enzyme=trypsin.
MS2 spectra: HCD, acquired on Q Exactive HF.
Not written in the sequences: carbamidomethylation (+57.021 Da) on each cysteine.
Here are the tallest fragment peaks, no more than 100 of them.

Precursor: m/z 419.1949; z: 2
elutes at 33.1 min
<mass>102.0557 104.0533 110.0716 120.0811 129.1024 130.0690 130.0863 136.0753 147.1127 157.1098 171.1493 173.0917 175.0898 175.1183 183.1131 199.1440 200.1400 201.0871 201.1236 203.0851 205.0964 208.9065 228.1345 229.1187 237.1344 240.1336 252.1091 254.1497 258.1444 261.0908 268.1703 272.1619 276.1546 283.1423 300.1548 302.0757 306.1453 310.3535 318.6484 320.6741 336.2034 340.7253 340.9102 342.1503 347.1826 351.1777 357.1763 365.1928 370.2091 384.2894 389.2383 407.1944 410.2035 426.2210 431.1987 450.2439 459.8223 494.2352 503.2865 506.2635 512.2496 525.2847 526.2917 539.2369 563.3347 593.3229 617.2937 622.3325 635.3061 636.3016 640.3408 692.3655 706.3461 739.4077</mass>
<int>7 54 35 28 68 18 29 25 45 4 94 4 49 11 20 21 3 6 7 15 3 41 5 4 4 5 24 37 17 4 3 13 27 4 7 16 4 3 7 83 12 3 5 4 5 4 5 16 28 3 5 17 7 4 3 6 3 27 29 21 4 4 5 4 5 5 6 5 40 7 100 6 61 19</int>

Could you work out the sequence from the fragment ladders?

For the precursor at m/z 419.1949 in charge state 2+, the neutral mass is 836.375 Da.

In the y series, reading runs from the C-terminus and begins at water plus a proton (19.018):
y1 147.1127: +128.0949 = K
y2 276.1546: +129.0419 = E
y3 407.1944: +131.0398 = M
y4 506.2635: +99.0691 = V
y5 635.3061: +129.0426 = E
y6 706.3461: +71.0400 = A
Step from the final y ion to the whole peptide (MH+): 131.04 = M

b series, read from the N-terminus, starting from a proton (1.007):
b2 203.0851: +202.0778 = a mass that would fit A + M, or D + S, or T + T
b4 431.1987: +228.1136 = a mass that would fit D + L/I, or E + V
Mass difference, last b ion to MH+ minus H2O: 388.17 = an open gap

The assignment is MAEVMEK, and calculation gives its mass as 836.377 Da.

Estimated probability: 99%
Ion assignments: 129.1024 (y1-H2O), 706.3461 (y6), 104.0533 (M immonium), 175.0898 (a2), 147.1127 (y1), 635.3061 (y5), 130.0863 (y1-NH3), 276.1546 (y2), 506.2635 (y4), 407.1944 (y3), 258.1444 (y2-H2O), 203.0851 (b2), 300.1548 (internal AEV), 102.0557 (E immonium), 617.2937 (y5-H2O), 431.1987 (b4)